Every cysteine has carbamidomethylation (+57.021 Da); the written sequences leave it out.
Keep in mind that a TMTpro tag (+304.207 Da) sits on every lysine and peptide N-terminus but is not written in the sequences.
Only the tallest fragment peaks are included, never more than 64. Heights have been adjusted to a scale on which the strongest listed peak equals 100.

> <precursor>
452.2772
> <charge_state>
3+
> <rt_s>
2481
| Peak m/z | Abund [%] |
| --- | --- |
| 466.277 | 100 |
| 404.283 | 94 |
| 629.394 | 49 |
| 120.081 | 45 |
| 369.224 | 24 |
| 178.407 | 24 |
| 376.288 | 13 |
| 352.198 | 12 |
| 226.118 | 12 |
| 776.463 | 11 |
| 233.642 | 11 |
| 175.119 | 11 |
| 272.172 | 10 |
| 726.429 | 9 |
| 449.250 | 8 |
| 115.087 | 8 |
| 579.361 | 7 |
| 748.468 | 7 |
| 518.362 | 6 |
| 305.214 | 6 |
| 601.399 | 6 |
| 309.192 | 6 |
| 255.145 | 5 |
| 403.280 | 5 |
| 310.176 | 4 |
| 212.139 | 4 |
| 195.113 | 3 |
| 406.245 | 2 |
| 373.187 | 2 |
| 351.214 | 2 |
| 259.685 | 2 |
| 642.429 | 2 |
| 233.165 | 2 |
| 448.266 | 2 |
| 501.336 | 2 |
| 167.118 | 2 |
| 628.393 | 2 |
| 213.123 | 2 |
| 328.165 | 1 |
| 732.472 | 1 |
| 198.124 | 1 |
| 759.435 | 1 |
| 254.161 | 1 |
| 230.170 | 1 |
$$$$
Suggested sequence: VPQFIPPPR
Estimated confidence: 99%
PTMs: only the fixed ones
Elemental formula: C59[13C]7H104N14[15N]2O14
Monoisotopic mass: 1353.8093 Da
Precursor error: +0.3 ppm
Cleavages seen: 8 of 8
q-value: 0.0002
Protein match: PHD finger protein 21A (PHF21A, Q96BD5)
Organism: Homo sapiens
Observed mass: 1353.810 Da
Residues the ladder does not order: none
Assigned peaks: 175.119 y1; 272.172 y2; 369.224 y3; 466.277 y4; 233.642 y4 2+; 579.361 y5; 726.429 y6; 404.283 b1; 501.336 b2; 629.394 b3; 776.463 b4; 254.161 y2-H2O; 255.145 y2-NH3; 351.214 y3-H2O; 352.198 y3-NH3; 448.266 y4-H2O; 449.250 y4-NH3; 759.435 b4-NH3; 376.288 a1; 601.399 a3; 748.468 a4; 167.118 int. PP-CO; 195.113 int. PP; 198.124 int. PQ-CO; 226.118 int. PQ; 373.187 int. PQF; 120.081 immonium F; 305.214 tag ion

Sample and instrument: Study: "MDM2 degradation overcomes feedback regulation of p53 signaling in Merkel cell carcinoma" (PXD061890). The sample material stems from Homo sapiens. The proteins underwent trypsin digestion. Setup: Orbitrap Fusion Lumos, HCD.